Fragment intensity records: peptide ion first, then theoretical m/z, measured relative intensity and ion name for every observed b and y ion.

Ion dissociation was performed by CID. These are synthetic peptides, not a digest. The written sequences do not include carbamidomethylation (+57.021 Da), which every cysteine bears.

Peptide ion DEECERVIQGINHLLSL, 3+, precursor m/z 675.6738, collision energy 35
219.134 ... 5% (y2); 516.227 ... 2% (b8++); 580.256 ... 4% (b9++); 608.767 ... 2% (b10++); 665.309 ... 1% (b11++); 696.404 ... 1% (y6); 790.860 ... 2% (b13++); 826.451 ... 1% (y14++)
847.402 ... 6% (b14++); 866.509 ... 2% (y8); 890.972 ... 2% (y15++); 903.944 ... 100% (b15++); 918.362 ... 2% (b7); 947.460 ... 15% (b16++); 994.568 ... 1% (y9)

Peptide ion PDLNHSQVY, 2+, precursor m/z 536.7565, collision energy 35
182.081 ... 16% (y1); 213.087 ... 7% (b2); 281.150 ... 12% (y2); 326.171 ... 12% (b3); 332.656 ... 2% (b6++); 396.685 ... 56% (b7++); 409.208 ... 1% (y3); 440.214 ... 3% (b4)
446.220 ... 100% (b8++); 488.230 ... 1% (y8++); 496.240 ... 5% (y4); 577.273 ... 11% (b5); 633.299 ... 4% (y5); 664.305 ... 4% (b6); 747.342 ... 2% (y6); 792.363 ... 31% (b7)
860.426 ... 4% (y7); 891.432 ... 20% (b8); 975.453 ... 2% (y8)

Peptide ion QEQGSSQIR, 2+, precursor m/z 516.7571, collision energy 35
175.119 ... 53% (y1); 258.108 ... 31% (b2); 288.203 ... 35% (y2); 324.177 ... 6% (y6++); 386.167 ... 43% (b3); 388.206 ... 61% (y7++); 416.262 ... 49% (y3); 443.188 ... 22% (b4)
452.728 ... 16% (y8++); 503.294 ... 98% (y4); 530.221 ... 10% (b5); 590.326 ... 33% (y5); 617.253 ... 8% (b6); 647.347 ... 100% (y6); 745.311 ... 10% (b7); 775.406 ... 35% (y7)
858.395 ... 12% (b8); 904.448 ... 8% (y8)